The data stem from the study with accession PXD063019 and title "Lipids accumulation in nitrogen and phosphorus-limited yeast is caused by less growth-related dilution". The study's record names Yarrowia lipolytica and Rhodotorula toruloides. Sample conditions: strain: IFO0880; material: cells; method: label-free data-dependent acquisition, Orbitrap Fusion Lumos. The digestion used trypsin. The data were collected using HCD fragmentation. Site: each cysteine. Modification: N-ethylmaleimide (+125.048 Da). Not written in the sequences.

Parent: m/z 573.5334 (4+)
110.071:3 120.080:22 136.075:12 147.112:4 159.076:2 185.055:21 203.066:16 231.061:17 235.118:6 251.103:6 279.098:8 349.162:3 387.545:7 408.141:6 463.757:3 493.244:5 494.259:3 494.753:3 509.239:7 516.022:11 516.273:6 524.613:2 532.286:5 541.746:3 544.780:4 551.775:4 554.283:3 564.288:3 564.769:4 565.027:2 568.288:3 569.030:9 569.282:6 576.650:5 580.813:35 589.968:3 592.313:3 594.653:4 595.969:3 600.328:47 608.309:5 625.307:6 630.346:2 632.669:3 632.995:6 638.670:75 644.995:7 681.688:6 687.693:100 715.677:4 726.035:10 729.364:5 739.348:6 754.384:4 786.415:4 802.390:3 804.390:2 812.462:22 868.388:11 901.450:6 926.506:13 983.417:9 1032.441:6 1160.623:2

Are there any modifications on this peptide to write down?
No reportable modification.

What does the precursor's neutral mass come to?
2290.104 Da. Working: subtract the proton mass 1.00728 from the m/z, then multiply by 4.

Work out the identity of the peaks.
* 147.112 = y1 +K
* 812.462 = y7
* 926.506 = y8 +N
* 463.757 = y8++
* 532.286 = y9++ +H
* 1160.623 = y10 +P
* 580.813 = y10++
* 387.545 = y10+++
* 630.346 = y11++ +V
* 786.415 = y14++ +PSQ
* 524.613 = y14+++
* 576.650 = y15+++ +R
* 600.328 = y16+++ +A
* 638.670 = y17+++ +D
* 687.693 = y18+++ +F
* 516.022 = y18++++
* 726.035 = y19+++ +D
* 544.780 = y19++++
* 231.061 = b2 +DD
* 1032.441 = b9
* 715.677 = b19+++
* 203.066 = a2
* 569.030 = precursor-H2O++++
* 569.282 = precursor-NH3++++
* 235.118 = internal PH
* 349.162 = internal PHN
* 110.071 = imm. H
* 120.080 = imm. F
* 516.273 = y18++++ 13C

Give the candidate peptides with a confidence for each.
DDFDARPSQVPHNPTRPVDK (prob. 99%)
Further peaks fit a co-eluting peptide: YDEM[+15.9949]VSQMK (2+), giving b2 279.098, b3 408.141, y4 493.244, y5 592.313, y6 739.348, y7 868.388, y8 983.417